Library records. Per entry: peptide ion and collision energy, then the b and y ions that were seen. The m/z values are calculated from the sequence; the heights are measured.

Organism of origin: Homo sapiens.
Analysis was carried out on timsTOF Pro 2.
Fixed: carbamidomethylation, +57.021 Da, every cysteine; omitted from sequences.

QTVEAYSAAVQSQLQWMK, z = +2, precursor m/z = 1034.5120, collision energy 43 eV
278.15;0.73 y2
458.22;0.73 b4
529.26;0.67 b5
692.33;0.53 b6
833.43;1.00 y6
1020.50;0.43 b10
1147.59;0.22 y9
1148.56;0.96 b11
1218.63;0.65 y10
1376.70;0.24 y12

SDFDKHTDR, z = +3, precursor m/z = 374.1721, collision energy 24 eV
290.15;0.22 y2
328.68;0.57 y5^2+
386.19;0.69 y6^2+
391.19;0.20 y3
459.73;0.38 y7^2+
528.25;1.00 y4
656.35;0.60 y5
771.37;0.26 y6

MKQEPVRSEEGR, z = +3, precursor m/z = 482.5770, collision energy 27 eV
232.14;0.03 y2
260.14;0.02 b2
289.13;0.01 y5^2+
361.18;0.06 y3
367.18;0.01 y6^2+
388.20;0.05 b3
416.72;0.03 y7^2+
465.24;0.51 y8^2+
490.23;0.01 y4
517.24;0.04 b4
529.76;0.25 y9^2+
543.27;0.01 b9^2+
577.26;0.09 y5
593.79;1.00 y10^2+
607.80;0.02 b10^2+
636.31;0.02 b11^2+
657.84;0.26 y11^2+
869.47;0.02 b7
929.48;0.02 y8
956.50;0.02 b8
1058.52;0.01 y9

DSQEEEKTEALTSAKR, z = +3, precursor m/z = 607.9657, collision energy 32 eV
281.67;0.31 y5^2+
303.21;0.34 y2
331.12;0.40 b3
338.21;0.23 y6^2+
373.73;0.29 y7^2+
374.25;0.04 y3
438.25;0.31 y8^2+
460.17;0.14 b4
461.28;0.75 y4
474.20;0.04 b8^2+
488.77;0.22 y9^2+
538.72;0.34 b9^2+
552.82;0.40 y10^2+
562.33;1.00 y5
589.21;0.11 b5
617.34;0.12 y11^2+
675.41;0.30 y6
681.31;0.20 b12^2+
681.86;0.22 y12^2+
718.25;0.11 b6
746.39;0.09 y13^2+
746.45;0.33 y7
810.42;0.04 y14^2+
846.35;0.04 b7
853.93;0.17 y15^2+
875.49;0.04 y8
947.40;0.18 b8
976.54;0.34 y9
1076.44;0.30 b9
1104.64;0.04 y10
1147.47;0.19 b10
1233.68;0.18 y11
1260.56;0.17 b11
1362.72;0.20 y12

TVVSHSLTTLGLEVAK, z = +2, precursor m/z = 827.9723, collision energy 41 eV
218.15;0.77 y2
300.19;0.12 b3
317.22;0.46 y3
387.22;0.11 b4
446.26;0.36 y4
524.28;0.28 b5
559.34;1.00 y5
611.31;0.67 b6
616.37;0.50 y6
724.40;0.74 b7
729.45;0.11 y7
825.45;0.54 b8
830.50;0.26 y8
926.49;0.17 b9
931.55;0.26 y9
1039.58;0.11 b10
1044.63;0.30 y10
1096.60;0.61 b11
1131.66;0.76 y11
1209.68;0.12 b12
1268.72;0.84 y12
1338.73;0.11 b13
1355.75;0.43 y13

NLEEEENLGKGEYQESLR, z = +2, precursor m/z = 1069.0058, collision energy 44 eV
504.28;1.00 y4
615.26;0.88 b5
795.40;0.25 y6
971.43;0.79 b8
981.46;0.19 y8
1028.45;0.21 b9
1109.56;0.21 y9
1166.58;0.19 y10
1651.79;0.46 y14

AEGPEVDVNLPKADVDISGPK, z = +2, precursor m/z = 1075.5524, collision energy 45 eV
484.20;1.00 b5
501.30;0.19 y5
583.27;0.53 b6
698.30;0.29 b7
715.40;0.75 y7
797.37;0.53 b8
1024.49;0.10 b10
1126.61;0.10 y11
1649.80;0.10 b16

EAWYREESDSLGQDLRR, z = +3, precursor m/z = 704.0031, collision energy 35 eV
222.66;1.00 y3^2+
331.22;0.31 y2
387.17;0.23 b3
472.77;0.86 y8^2+
530.28;0.48 y9^2+
559.33;0.32 y4
638.32;0.37 y11^2+
687.39;0.09 y5
702.84;0.66 y12^2+
706.33;0.25 b5
744.41;0.50 y6
890.39;0.09 b15^2+
964.42;0.34 b7
968.45;0.43 b16^2+
1166.47;0.17 b9
1253.51;0.48 b10
1366.59;0.09 b11
1666.70;0.10 b14

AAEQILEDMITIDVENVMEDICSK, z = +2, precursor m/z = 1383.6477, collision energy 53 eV
394.18;0.72 y3
622.29;0.56 y5
751.33;0.50 y6
755.39;0.79 b7
870.42;0.33 b8
882.37;0.27 y7
981.44;0.60 y8
1001.46;0.14 b9
1095.48;1.00 y9
1114.54;0.56 b10
1328.68;0.13 b12
1438.62;0.14 y12
1652.75;0.37 y14

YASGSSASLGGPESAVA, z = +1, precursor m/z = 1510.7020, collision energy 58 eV
573.29;0.13 y6
624.26;0.27 b7
630.31;0.78 y7
687.33;0.56 y8
800.41;0.59 y9
824.38;0.71 b9
881.40;0.96 b10
887.45;0.18 y10
938.42;0.32 b11
1035.47;0.18 b12
1045.52;0.14 y12
1164.52;0.42 b13
1189.57;0.58 y14
1251.55;0.26 b14
1276.60;0.35 y15
1322.59;1.00 b15
1421.65;0.64 b16

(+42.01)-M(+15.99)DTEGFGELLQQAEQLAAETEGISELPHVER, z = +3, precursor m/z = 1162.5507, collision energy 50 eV
375.72;0.46 y6^2+
403.23;0.57 y3
406.13;1.00 b3
535.17;0.28 b4
540.30;0.26 y9^2+
568.81;0.34 y10^2+
592.19;0.64 b5
637.34;0.22 y5
683.85;0.48 y12^2+
739.26;0.32 b6
748.37;0.31 y13^2+
750.43;0.12 y6
783.89;0.43 y14^2+
796.28;0.08 b7
819.41;0.28 y15^2+
925.32;0.37 b8
966.50;0.38 y8
1038.41;0.22 b9
1040.02;0.48 y19^2+
1104.05;0.64 y20^2+
1136.61;0.12 y10
1151.49;0.09 b10
1168.08;0.31 y21^2+
1224.62;0.52 y22^2+
1281.16;0.49 y23^2+
1345.69;0.22 y24^2+
1366.70;0.10 y12
1374.20;0.50 y25^2+
1447.73;0.08 y26^2+
1476.24;0.09 y27^2+
1478.65;0.09 b13
1495.74;0.46 y13
1540.76;0.29 y28^2+
1591.29;0.10 y29^2+
1637.81;0.30 y15

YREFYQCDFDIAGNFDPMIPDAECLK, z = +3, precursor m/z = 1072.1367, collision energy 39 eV
416.70;0.50 y7^2+
549.27;0.10 y4
587.29;0.71 y10^2+
620.31;0.33 y5
644.80;0.42 y11^2+
718.33;0.55 y12^2+
759.35;0.53 b5
769.32;0.23 b11^2+
775.35;0.47 y13^2+
804.84;0.26 b12^2+
832.39;0.41 y7
839.38;0.57 y15^2+
887.40;0.52 b6
890.38;0.37 b14^2+
945.47;0.45 y8
953.44;0.22 y17^2+
963.91;1.00 b15^2+
1021.42;0.10 b16^2+
1076.51;0.09 y9
1135.47;0.44 b18^2+
1173.56;0.57 y10
1192.01;0.54 b19^2+
1228.53;0.09 y21^2+
1288.59;0.42 y11
1310.06;0.21 y22^2+
1333.57;0.35 b22^2+
1398.09;0.23 b23^2+
1424.56;0.09 b10
1435.66;0.22 y12
1537.64;0.09 b11
1549.70;0.10 y13
1606.72;0.30 y14
1677.76;0.52 y15

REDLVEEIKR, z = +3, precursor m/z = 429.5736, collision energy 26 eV
286.15;0.05 b2
303.21;0.15 y2
337.70;0.20 y5^2+
401.18;0.89 b3
416.30;0.24 y3
514.26;1.00 b4
545.34;0.67 y4
613.33;0.34 b5
674.38;0.35 y5
742.37;0.05 b6
773.45;0.21 y6
871.42;0.20 b7

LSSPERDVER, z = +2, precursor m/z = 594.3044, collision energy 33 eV
304.16;0.07 y2
403.23;1.00 y3
518.26;0.23 y4
670.35;0.33 b6
785.38;0.29 b7
884.45;0.24 b8
1013.49;0.35 b9
1074.52;0.19 y9